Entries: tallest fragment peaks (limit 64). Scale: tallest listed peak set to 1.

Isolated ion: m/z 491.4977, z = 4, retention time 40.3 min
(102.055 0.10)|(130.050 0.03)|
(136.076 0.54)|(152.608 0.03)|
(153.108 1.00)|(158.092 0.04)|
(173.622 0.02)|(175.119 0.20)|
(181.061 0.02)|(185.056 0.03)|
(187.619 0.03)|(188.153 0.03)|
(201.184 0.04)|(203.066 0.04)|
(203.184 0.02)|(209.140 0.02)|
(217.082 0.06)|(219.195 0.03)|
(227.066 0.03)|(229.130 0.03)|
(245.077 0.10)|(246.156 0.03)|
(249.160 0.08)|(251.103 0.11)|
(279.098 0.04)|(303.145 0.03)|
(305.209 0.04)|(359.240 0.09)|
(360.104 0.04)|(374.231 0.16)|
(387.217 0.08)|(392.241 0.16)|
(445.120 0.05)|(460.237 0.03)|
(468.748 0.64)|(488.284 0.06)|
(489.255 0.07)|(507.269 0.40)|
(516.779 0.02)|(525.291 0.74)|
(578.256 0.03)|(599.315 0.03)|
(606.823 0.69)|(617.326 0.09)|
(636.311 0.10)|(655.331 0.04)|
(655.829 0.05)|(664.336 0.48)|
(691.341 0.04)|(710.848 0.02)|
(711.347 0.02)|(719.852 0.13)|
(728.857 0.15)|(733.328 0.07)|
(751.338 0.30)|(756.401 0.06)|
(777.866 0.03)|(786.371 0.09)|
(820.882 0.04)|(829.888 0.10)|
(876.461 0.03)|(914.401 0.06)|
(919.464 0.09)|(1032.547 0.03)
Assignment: (itraq8)-SDEDYLYREELAR
Certainty: very strong, 99%
Calculated monoisotopic mass: 1961.9637 Da; Mass error: -1.0 ppm; Intensity explained: 75%; Bond coverage: 12 of 12; Neutral mass: 1961.962 Da; Order not fixed by the main ion series: none
Assigned peaks:
175.119: y1
246.156: y2
359.240: y3
488.284: y4
617.326: y5
387.217: y6(2+)
468.748: y7(2+)
525.291: y8(2+)
606.823: y9(2+)
664.336: y10(2+)
728.857: y11(2+)
786.371: y12(2+)
392.241: b1
507.269: b2
636.311: b3
751.338: b4
914.401: b5
158.092: y1-17
229.130: y2-17
599.315: y5-18
756.401: y6-17
919.464: y7-17
460.237: y7-17(2+)
1032.547: y8-17
516.779: y8-17(2+)
655.331: y10-18(2+)
655.829: y10-17(2+)
719.852: y11-18(2+)
733.328: b4-18
217.082: int(DE-28)
227.066: int(DE-18)
245.077: int(DE)
251.103: int(DY-28)
279.098: int(DY)
360.104: int(DED)
578.256: int(YREE)
102.055: immonium E
136.076: immonium Y
305.209: intact tag

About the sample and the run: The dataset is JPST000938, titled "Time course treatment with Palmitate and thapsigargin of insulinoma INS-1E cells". The biological material was derived from Rattus rattus. Sample conditions: material: INS-1E insulinoma cells; strain: INS-1E. Proteins were digested with trypsin. The spectra come from LTQ Orbitrap Velos, and fragmentation was by HCD.